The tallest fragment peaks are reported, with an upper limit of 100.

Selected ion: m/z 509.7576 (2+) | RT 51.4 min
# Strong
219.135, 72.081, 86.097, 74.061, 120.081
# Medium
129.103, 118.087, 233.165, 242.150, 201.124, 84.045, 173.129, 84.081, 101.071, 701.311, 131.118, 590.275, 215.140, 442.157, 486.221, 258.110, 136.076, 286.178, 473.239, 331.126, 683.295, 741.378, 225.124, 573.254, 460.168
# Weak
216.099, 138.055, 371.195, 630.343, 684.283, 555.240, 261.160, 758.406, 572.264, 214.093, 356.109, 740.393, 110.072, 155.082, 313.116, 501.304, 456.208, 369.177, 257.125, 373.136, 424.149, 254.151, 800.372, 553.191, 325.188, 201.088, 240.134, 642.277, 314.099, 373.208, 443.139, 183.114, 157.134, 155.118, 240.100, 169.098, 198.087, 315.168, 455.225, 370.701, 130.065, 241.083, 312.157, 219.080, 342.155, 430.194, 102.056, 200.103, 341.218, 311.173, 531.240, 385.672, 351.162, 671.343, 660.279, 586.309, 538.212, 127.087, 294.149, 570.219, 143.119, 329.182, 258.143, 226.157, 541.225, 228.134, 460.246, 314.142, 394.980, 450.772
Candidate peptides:
1. LQEDSQVTV [99%]
Formula: C42H71N11O18
Theoretical neutral mass: 1017.4979 Da
Error: +2.7 ppm
Bond coverage: 7 of 8
Protein's organism: Homo sapiens
Observed mass: 1017.501 Da
Peaks accounted for: 118.087 (y1), 219.135 (y2), 242.150 (b2), 371.195 (b3), 486.221 (b4), 573.254 (b5), 701.311 (b6), 201.124 (y2-H2O), 225.124 (b2-NH3), 555.240 (b5-H2O), 683.295 (b6-H2O), 684.283 (b6-NH3), 311.173 (internal QVT-H2O), 313.116 (internal DSQ-H2O), 315.168 (internal SQV), 329.182 (internal QVT), 331.126 (internal DSQ), 373.136 (internal QED), 430.194 (internal DSQV), 460.168 (internal QEDS), 72.081 (immonium V), 74.061 (immonium T), 84.045 (immonium E-H2O), 86.097 (immonium L/I), 101.071 (immonium Q), 102.056 (immonium E)
Probably co-isolated: FLQEKSPAV, charge 2, m/z 509.78; its peaks: 261.160 (b2), 286.178 (y3), 373.208 (y4), 501.304 (y5), 630.343 (y6), 758.406 (y7)

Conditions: Organism(s): Homo sapiens. Conditions of this sample: extract: MHC class I immunoprecipitated peptides. No protease digestion was performed before the peptides were measured. Which instrument? orbitrap.